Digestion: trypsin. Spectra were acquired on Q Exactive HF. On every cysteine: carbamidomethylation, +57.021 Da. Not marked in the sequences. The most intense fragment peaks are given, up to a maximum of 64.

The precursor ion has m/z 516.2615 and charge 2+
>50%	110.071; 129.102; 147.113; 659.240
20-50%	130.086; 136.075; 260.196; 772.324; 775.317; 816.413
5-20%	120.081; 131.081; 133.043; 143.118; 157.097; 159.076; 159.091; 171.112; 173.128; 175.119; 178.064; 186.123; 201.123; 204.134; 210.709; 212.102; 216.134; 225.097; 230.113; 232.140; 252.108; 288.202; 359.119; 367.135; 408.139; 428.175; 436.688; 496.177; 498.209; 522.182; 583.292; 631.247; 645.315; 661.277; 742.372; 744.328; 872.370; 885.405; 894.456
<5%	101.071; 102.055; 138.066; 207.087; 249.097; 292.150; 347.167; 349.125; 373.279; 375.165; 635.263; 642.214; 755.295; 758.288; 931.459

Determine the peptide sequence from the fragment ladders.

The precursor appears at m/z 516.2615 with charge 2+; its neutral mass is 1030.508 Da.

Beginning at water plus a proton (19.018), read the y ions from the C-terminus:
y1 147.113: +128.095 = K
y2 260.196: +113.083 = L/I
y3 373.279: +113.083 = L/I
y? 894.456: +521.177 = an unresolved gap
Remaining mass between the last y ion and MH+: 137.06 = H

Reading the b ions from the N-terminus, with a proton (1.007) as the start:
b2 252.108: +251.101 = possibly H + N
b3 367.135: +115.027 = D
b4 496.177: +129.042 = E
b5 659.240: +163.063 = Y
b6 772.324: +113.084 = L/I
b7 885.405: +113.081 = L/I
Step from the final b ion to the whole peptide (MH+ - H2O): 128.10 = K

The complement of y 894.456 lies 114.04 from b 252.108: N

The peptide matched here is HNDEYIIK; its mass is calculated as 1030.508 Da. The ladders do not distinguish L from I.

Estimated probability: 0.99
Peak identities: 147.113 -> y1, 260.196 -> y2, 373.279 -> y3, 894.456 -> y7, 252.108 -> b2, 367.135 -> b3, 496.177 -> b4, 659.240 -> b5, 772.324 -> b6, 885.405 -> b7, 129.102 -> y1-H2O, 130.086 -> y1-NH3, 349.125 -> b3-H2O, 642.214 -> b5-NH3, 755.295 -> b6-NH3, 631.247 -> a5, 744.328 -> a6, 359.119 -> NDE internal, 408.139 -> DEY internal, 522.182 -> NDEY internal, 102.055 -> imm. E, 110.071 -> imm. H, 136.075 -> imm. Y